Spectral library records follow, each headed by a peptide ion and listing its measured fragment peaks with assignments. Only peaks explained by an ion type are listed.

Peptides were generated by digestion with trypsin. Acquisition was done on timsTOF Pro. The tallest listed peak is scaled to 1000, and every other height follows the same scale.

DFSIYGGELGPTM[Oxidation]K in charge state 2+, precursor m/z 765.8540
MZ 332.118 INT 359 = b3-18
MZ 350.133 INT 546 = b3
MZ 435.222 INT 144 = a4
MZ 445.203 INT 1000 = b4-18
MZ 463.212 INT 284 = b4
MZ 485.267 INT 147 = y5-64
MZ 492.244 INT 361 = y4
MZ 534.750 INT 257 = y10^2+
MZ 549.259 INT 722 = y5
MZ 662.351 INT 249 = y6
MZ 791.398 INT 140 = y7
MZ 848.409 INT 594 = y8
MZ 869.364 INT 223 = b8
MZ 905.430 INT 795 = y9
MZ 1068.494 INT 975 = y10
MZ 1181.576 INT 193 = y11
Assignment confidence: firm, 99%